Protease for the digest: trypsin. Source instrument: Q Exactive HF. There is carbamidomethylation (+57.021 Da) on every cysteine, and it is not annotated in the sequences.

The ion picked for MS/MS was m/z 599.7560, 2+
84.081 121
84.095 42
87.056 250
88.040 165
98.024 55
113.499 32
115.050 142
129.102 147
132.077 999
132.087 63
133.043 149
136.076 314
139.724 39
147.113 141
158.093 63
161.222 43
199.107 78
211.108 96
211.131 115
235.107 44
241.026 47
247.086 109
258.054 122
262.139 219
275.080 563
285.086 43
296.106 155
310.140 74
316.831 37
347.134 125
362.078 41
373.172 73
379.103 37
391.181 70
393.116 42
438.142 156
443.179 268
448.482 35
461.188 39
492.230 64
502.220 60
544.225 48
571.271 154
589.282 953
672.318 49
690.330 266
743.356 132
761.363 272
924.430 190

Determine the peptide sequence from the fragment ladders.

Precursor m/z 599.7560 at 2+ works out to 1197.497 Da neutral mass.

y ladder from the C-terminus, baseline water + proton = 19.018:
y1 147.113: +128.095 = K
y2 262.139: +115.026 = D
y3 391.181: +129.042 = E
y4 492.230: +101.049 = T
y5 589.282: +97.052 = P
y6 690.330: +101.048 = T
y7 761.363: +71.033 = A
y8 924.430: +163.067 = Y
From the last y ion to the intact peptide (MH+): 274.07 = possibly C(+57.02) + N (order not shown)

b series, N-terminal end first, starting from the mass of a proton (1.007):
b2 275.080: +274.073 = possibly C(+57.02) + N (order not shown)
b3 438.142: +163.062 = Y

The steps fix <gap 274.073>YATPTEDK, where a mass stands for residues that they leave open.

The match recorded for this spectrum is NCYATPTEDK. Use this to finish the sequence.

274.073 = NC(cam) (calculated 274.074)
The whole peptide comes to 1197.497 Da, against 1197.497 measured.

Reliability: very high, 99%
Ion assignments: 589.282: y5 | 275.080: b2 | 136.076: imm(Y) | 761.363: y7 | 443.179: internal PTED | 690.330: y6 | 87.056: a1 | 262.139: y2 | 924.430: y8 | 88.040: imm(D) | 438.142: b3 | 571.271: y5-H2O | 133.043: imm(C(cam)) | 129.102: y1-H2O | 147.113: y1 | 743.356: y7-H2O | 258.054: b2-NH3 | 84.081: imm(K-NH3) | 247.086: a2 | 199.107: internal TP | 373.172: y3-H2O | 391.181: y3 | 492.230: y4 | 672.318: y6-H2O | 235.107: internal YA